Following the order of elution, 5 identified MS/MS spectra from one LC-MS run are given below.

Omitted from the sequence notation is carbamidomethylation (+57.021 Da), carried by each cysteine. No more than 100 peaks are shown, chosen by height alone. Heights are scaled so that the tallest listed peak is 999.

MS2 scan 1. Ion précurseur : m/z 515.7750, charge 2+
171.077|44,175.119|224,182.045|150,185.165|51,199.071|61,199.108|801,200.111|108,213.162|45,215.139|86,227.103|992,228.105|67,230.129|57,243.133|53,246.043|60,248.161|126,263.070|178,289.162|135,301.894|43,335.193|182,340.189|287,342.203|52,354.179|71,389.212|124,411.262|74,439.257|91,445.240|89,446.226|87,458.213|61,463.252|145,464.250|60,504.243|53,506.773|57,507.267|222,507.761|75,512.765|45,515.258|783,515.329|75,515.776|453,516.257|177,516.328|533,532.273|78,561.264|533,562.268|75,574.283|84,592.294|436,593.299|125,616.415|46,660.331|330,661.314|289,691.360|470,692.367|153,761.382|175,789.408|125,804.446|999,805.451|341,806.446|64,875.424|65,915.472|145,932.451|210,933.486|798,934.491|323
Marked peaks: 185.165 int(LV-28) | 199.108 a2 | 200.111 a2 13C | 213.162 int(LV) | 215.139 int(EL-28) | 227.103 b2 | 228.105 b2 13C | 243.133 int(EL) | 248.161 y2 | 335.193 y3 | 340.189 b3 | 342.203 int(ELV) | 411.262 a4 | 439.257 b4 | 445.240 y4-18 | 446.226 y4-17 | 463.252 y4 | 506.773 parent-18(2+) | 507.267 parent-17(2+) | 515.776 parent(2+) | 574.283 y5-18 | 592.294 y5 | 593.299 y5 13C | 691.360 y6 | 692.367 y6 13C | 804.446 y7 | 805.451 y7 13C | 915.472 y8-18 | 933.486 y8 | 934.491 y8 13C
Candidates, best first:
1) PELVEQSTK - 99%
Mass error: +1.2 ppm
Share of listed intensity explained: 61%
Cleavages seen: 7 of 8
Observed mass: 1029.535 Da
Cleavage: one end was not made by the enzyme

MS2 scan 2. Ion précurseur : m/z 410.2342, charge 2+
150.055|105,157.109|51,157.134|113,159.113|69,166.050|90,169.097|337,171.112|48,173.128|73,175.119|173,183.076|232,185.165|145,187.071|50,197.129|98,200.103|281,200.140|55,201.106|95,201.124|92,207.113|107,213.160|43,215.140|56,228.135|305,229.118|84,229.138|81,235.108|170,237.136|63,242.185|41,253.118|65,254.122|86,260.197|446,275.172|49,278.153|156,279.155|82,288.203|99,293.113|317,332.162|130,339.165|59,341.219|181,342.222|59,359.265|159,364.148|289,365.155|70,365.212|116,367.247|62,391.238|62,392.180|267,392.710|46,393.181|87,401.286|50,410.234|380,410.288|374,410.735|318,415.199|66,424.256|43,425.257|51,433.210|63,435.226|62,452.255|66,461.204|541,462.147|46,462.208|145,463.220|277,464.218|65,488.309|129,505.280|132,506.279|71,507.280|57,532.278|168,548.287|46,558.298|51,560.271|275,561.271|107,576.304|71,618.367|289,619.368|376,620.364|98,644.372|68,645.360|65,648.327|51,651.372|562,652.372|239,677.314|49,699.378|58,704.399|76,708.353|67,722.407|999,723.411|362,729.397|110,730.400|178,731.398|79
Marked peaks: 169.097 b2 | 242.185 y2-18 | 260.197 y2 | 332.162 b3 | 359.265 y3 | 364.148 int(AYE) | 365.155 int(AYE) 13C | 392.180 int(YEV) | 393.181 int(YEV) 13C | 410.234 parent(2+) | 410.735 parent(2+) 13C | 433.210 a4 | 461.204 b4 | 462.208 b4 13C | 463.220 int(AYEV) | 488.309 y4 | 532.278 a5 | 560.271 b5 | 561.271 b5 13C | 651.372 y5 | 652.372 y5 13C | 704.399 y6-18 | 722.407 y6 | 723.411 y6 13C
Candidates, best first:
1) PAYEVIK - 98%
Mass error: +0.1 ppm
Share of listed intensity explained: 49%
Cleavages seen: 5 of 6
Observed mass: 818.454 Da

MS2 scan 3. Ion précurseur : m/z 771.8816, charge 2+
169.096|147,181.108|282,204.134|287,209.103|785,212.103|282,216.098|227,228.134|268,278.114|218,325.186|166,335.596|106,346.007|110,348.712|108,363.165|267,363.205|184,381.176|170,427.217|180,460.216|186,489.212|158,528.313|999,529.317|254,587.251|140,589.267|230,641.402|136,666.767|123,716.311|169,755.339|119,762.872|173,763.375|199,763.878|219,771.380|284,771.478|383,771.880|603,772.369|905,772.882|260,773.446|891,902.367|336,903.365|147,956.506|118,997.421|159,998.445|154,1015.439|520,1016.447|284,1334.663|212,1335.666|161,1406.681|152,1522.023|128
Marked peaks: 181.108 a2 | 204.134 y2 | 209.103 b2 | 212.103 int(PN) | 216.098 int(TN) | 228.134 int(NL) | 278.114 int(NY) | 325.186 int(IPN) | 528.313 y5 | 529.317 y5 13C | 587.251 b5 | 641.402 y6 | 716.311 b6 | 762.872 parent-18(2+) | 763.375 parent-17(2+) | 763.878 parent-17(2+) 13C | 771.880 parent(2+) | 902.367 b8 | 903.365 b8 13C | 956.506 y9 | 997.421 b9-18 | 1015.439 b9 | 1016.447 b9 13C | 1334.663 y12 | 1335.666 y12 13C
Candidates, best first:
1) HATNYEGEIPNLGK - 90%
Mass error: +0.8 ppm
Share of listed intensity explained: 58%
Cleavages seen: 6 of 13
Observed mass: 1541.749 Da

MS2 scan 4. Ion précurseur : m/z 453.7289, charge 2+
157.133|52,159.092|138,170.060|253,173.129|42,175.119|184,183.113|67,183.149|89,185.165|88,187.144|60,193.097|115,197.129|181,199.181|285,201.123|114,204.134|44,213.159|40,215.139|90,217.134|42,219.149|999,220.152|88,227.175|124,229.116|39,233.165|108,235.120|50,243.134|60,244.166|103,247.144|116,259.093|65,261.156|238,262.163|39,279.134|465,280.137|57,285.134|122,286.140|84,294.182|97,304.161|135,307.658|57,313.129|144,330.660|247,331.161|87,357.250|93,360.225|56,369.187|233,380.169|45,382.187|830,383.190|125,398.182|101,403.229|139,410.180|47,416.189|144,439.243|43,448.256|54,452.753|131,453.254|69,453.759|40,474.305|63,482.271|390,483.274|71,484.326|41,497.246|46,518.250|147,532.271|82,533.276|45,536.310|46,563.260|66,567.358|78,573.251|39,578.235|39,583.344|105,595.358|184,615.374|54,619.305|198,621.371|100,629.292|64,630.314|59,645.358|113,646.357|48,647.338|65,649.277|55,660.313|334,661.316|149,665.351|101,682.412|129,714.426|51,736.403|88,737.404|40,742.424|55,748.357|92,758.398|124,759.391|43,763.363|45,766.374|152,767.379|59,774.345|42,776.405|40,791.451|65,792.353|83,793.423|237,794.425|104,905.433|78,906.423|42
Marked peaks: 219.149 a2 | 220.152 a2 13C | 247.144 b2 | 279.134 y2 | 280.137 y2 13C | 330.660 y5(2+) | 331.161 y5(2+) 13C | 382.187 int(PFH) | 383.190 int(PFH) 13C | 398.182 y3-18 | 416.189 y3 | 563.260 y4 | 660.313 y5 | 661.316 y5 13C
Candidates, best first:
1) FVPFHPY - 98%
Mass error: -0.4 ppm
Share of listed intensity explained: 32%
Cleavages seen: 4 of 6
Observed mass: 905.443 Da
Cleavage: one end was not made by the enzyme

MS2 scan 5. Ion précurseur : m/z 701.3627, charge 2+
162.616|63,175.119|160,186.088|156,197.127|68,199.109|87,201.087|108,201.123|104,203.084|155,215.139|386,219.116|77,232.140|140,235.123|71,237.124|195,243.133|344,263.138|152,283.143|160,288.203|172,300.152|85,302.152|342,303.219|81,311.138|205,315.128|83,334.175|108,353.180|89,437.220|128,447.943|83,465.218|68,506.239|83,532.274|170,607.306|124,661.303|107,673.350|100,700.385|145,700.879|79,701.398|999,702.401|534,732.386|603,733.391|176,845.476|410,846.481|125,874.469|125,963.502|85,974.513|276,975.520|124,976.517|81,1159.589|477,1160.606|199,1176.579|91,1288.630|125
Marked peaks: 175.119 y1 | 186.088 int(GQ) | 201.123 int(IS) | 215.139 a2 | 243.133 b2 | 288.203 y2 | 300.152 b3 | 315.128 int(EGQ) | 532.274 y4 | 732.386 y6 | 733.391 y6 13C | 845.476 y7 | 846.481 y7 13C | 974.513 y8 | 975.520 y8 13C | 976.517 y8 13C2 | 1159.589 y10 | 1288.630 y11
Candidates, best first:
1) LEGQEISIDELR - 99%
Mass error: -2.8 ppm
Share of listed intensity explained: 45%
Cleavages seen: 9 of 11
Observed mass: 1400.711 Da
Cleavage: one end was not made by the enzyme

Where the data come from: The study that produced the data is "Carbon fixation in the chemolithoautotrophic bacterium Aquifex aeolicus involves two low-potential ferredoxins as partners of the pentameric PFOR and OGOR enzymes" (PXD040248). Organism of origin: Aquifex aeolicus. Cells lysed, total soluble and membrane proteins solubilised in 5% SDS, trypsin digested on S-Trap micro columns; nano-LC C18 (EASY-spray) on Q Exactive Plus, top-10 data-dependent acquisition, Proteome Discoverer/Sequest search. The sample: strain: VF5; material: cells; medium: SME mineral medium with thiosulfate under H2/CO2; time: late exponential phase; extract: total protein extract (5% SDS), S-Trap digestion. Enzymatic digestion was performed using trypsin. The spectra were recorded with HCD fragmentation.